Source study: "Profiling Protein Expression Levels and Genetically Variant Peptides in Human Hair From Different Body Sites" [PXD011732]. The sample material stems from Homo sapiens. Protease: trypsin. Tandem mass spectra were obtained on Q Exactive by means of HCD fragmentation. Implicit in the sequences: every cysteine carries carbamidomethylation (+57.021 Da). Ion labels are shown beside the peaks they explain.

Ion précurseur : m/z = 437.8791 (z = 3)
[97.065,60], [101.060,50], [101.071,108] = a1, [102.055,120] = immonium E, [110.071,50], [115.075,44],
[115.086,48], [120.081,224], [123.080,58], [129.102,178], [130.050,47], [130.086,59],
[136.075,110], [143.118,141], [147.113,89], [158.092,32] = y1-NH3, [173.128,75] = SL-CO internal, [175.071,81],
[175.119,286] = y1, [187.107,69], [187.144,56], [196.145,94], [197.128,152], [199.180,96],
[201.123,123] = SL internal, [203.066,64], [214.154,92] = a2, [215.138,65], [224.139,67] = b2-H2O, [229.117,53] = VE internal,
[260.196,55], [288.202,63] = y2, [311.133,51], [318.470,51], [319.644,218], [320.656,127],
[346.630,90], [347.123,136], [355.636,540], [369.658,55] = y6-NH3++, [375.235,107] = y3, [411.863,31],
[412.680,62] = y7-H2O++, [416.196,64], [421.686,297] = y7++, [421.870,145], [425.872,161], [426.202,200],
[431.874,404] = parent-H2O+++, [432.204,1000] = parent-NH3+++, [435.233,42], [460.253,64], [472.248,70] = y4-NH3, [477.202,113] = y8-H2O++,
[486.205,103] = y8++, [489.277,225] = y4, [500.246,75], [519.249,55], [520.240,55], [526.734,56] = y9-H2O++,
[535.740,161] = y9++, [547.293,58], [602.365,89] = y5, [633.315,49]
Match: QLVESDINSLR + a calcium ion in place of two protons (+37.947 Da) (site open) - probable, 90%
Taxon: Homo sapiens | Precursor neutral mass: 1310.615 Da